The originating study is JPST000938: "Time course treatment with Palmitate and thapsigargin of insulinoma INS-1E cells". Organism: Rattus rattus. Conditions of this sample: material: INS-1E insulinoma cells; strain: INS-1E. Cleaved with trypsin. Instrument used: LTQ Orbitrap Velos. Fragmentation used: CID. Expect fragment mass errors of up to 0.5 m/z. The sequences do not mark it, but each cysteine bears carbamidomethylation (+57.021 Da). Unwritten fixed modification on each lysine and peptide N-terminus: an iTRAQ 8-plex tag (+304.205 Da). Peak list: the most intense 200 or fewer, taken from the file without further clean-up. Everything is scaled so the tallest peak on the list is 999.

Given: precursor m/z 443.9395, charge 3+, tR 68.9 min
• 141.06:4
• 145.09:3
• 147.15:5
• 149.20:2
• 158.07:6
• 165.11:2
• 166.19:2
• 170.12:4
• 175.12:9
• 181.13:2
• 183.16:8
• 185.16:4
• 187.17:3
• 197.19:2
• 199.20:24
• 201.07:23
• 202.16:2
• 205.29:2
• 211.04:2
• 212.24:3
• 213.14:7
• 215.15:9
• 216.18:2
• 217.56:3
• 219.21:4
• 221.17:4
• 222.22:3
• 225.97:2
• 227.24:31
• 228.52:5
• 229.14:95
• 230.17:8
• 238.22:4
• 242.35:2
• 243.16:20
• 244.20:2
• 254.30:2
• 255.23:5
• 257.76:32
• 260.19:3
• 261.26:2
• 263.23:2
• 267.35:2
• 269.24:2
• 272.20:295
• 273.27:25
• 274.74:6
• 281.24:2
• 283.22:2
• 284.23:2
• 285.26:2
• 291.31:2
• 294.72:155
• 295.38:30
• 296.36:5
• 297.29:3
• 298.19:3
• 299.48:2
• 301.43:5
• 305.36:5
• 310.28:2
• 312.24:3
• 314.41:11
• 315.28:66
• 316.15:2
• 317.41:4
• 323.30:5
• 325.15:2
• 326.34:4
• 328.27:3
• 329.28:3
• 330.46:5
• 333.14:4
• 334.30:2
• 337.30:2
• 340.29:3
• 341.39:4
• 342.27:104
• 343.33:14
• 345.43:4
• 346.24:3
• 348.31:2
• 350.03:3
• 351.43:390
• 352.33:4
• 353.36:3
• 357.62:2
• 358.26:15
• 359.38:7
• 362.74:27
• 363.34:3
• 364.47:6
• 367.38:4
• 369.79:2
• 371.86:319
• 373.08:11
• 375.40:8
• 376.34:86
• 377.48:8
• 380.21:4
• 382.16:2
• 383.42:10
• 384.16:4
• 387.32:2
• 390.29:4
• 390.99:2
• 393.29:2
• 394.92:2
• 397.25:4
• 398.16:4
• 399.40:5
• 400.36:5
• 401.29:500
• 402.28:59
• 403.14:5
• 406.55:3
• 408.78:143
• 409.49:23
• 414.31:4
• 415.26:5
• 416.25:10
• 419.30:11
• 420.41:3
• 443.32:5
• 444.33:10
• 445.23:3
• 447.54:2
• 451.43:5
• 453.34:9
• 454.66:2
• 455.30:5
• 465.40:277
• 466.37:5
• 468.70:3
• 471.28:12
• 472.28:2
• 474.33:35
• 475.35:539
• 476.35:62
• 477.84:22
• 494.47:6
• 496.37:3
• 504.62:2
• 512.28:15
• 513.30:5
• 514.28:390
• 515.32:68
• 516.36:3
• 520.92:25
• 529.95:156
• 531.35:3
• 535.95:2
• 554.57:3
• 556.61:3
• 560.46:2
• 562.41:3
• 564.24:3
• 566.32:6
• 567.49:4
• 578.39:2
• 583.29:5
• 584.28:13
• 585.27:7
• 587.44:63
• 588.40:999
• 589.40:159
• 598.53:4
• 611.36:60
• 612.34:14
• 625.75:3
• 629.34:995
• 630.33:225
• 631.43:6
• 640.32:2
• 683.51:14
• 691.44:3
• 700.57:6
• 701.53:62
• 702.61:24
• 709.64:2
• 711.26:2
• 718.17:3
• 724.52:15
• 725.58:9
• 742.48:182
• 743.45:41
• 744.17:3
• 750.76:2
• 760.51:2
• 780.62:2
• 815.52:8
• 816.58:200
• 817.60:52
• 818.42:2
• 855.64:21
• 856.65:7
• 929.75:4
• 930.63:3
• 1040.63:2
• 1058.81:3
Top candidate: AVLLDLEPR 0.99
Theoretical neutral mass: 1328.7971 Da | Error: -0.3 ppm | Measured neutral mass: 1328.797 Da | Order taken from the database: P8-R9
Labelled peaks: 201.07 (y3^2+); 257.76 (y4^2+); 272.20 (y2); 294.72 (b3^2+); 315.28 (y5^2+); 342.27 (b4-H2O^2+); 351.43 (b4^2+); 362.74 (y6-H2O^2+); 371.86 (y6^2+); 376.34 (b1); 377.48 (b1 M+1); 401.29 (y3); 402.28 (y3 M+1); 408.78 (b5^2+); 465.40 (b6^2+); 475.35 (b2); 476.35 (b2 M+1); 477.84 (y8^2+); 514.28 (y4); 515.32 (y4 M+1); 520.92 (b7-H2O^2+); 529.95 (b7^2+); 588.40 (b3); 589.40 (b3 M+1); 611.36 (y5-H2O); 612.34 (y5-H2O M+1); 629.34 (y5); 630.33 (y5 M+1); 701.53 (b4); 702.61 (b4 M+1); 742.48 (y6); 743.45 (y6 M+1); 816.58 (b5); 817.60 (b5 M+1); 855.64 (y7); 856.65 (y7 M+1)